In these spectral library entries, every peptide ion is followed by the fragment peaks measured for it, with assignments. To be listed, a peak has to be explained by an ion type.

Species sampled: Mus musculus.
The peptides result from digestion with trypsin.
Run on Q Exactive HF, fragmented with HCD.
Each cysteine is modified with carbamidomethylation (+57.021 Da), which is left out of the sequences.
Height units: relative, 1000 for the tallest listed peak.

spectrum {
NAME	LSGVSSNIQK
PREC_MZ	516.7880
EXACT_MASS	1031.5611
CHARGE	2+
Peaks
1) 101.071,168 = imm. Q
2) 129.102,1000 = y1-H2O
3) 130.086,239 = y1-NH3
4) 147.113,379 = y1
5) 173.129,675 = a2
6) 183.113,122 = b2-H2O
7) 201.124,556 = b2
8) 226.119,80 = internal SGV-H2O
9) 240.134,444 = b3-H2O
10) 244.129,130 = internal SGV
11) 257.161,123 = y2-H2O
12) 258.145,441 = b3
13) 275.172,238 = y2
14) 289.115,79 = internal SSN
15) 388.257,91 = y3
16) 402.198,81 = internal SSNI
17) 589.333,183 = y5
18) 676.363,964 = y6
19) 758.400,76 = b8
20) 775.435,121 = y7
21) 832.453,773 = y8
22) 919.485,661 = y9
}
Probability correct: 99%

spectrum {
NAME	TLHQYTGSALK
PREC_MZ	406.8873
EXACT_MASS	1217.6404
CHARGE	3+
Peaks
1) 101.071,98 = imm. Q
2) 110.072,484 = imm. H
3) 129.102,551 = y1-H2O
4) 130.086,214 = y1-NH3
5) 136.076,1000 = imm. Y
6) 147.113,293 = y1
7) 187.144,199 = a2
8) 197.128,85 = b2-H2O
9) 198.088,65 = internal GSA-H2O
10) 201.123,497 = y4-NH3^2+
11) 216.098,65 = internal GSA
12) 260.197,75 = y2
13) 352.197,51 = b3
14) 435.712,61 = b8-H2O^2+
15) 475.288,186 = y5
16) 480.257,51 = b4
17) 576.334,82 = y6
}
Probability correct: 99%

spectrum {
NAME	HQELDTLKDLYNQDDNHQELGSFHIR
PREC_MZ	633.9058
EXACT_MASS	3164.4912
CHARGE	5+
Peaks
1) 101.071,439 = imm. Q
2) 102.055,145 = imm. E
3) 110.072,1000 = imm. H
4) 120.081,960 = imm. F
5) 136.076,931 = imm. Y
6) 175.119,926 = y1
7) 213.135,206 = y3^2+
8) 266.125,263 = b2
9) 288.203,369 = y2
10) 425.263,358 = y3
11) 428.214,344 = internal QELG
12) 540.770,272 = b9^2+
13) 572.332,154 = y4
14) 597.312,255 = b10^2+
15) 623.276,209 = b5
16) 630.503,272 = prec-NH3^5+
17) 630.702,444 = prec-NH3^5+ iso1
18) 630.902,430 = prec-NH3^5+ iso2
19) 631.103,182 = prec-NH3^5+ iso3
20) 716.384,390 = y6
21) 724.326,170 = b6
22) 784.367,198 = y13^2+
23) 837.410,243 = b7
24) 905.417,162 = y15^2+
}
Probability correct: 99%

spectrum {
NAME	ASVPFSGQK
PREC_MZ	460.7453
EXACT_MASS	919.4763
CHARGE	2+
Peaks
1) 101.071,84 = imm. Q
2) 120.081,182 = imm. F
3) 129.102,305 = y1-H2O
4) 130.086,104 = y1-NH3
5) 131.082,97 = a2
6) 147.113,182 = y1
7) 159.077,168 = b2
8) 240.134,244 = b3-H2O
9) 332.177,356 = y6^2+
10) 419.225,204 = y4
11) 566.294,167 = y5
12) 663.346,1000 = y6
}
Probability correct: 99%

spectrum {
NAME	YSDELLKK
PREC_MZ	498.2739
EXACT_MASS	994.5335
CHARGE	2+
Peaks
1) 102.055,62 = imm. E
2) 129.102,307 = y1-H2O
3) 130.086,103 = y1-NH3
4) 136.076,1000 = imm. Y
5) 147.113,175 = y1
6) 223.108,160 = a2
7) 242.186,50 = internal LK
8) 245.077,26 = internal DE
9) 251.103,62 = b2
10) 275.208,80 = y2
11) 332.109,32 = internal SDE
12) 358.161,54 = internal DEL
13) 388.292,37 = y3
14) 416.742,39 = y7^2+
15) 445.193,62 = internal SDEL
16) 501.376,30 = y4
17) 630.419,46 = y5
18) 745.450,115 = y6
19) 832.477,240 = y7
}
Probability correct: 99%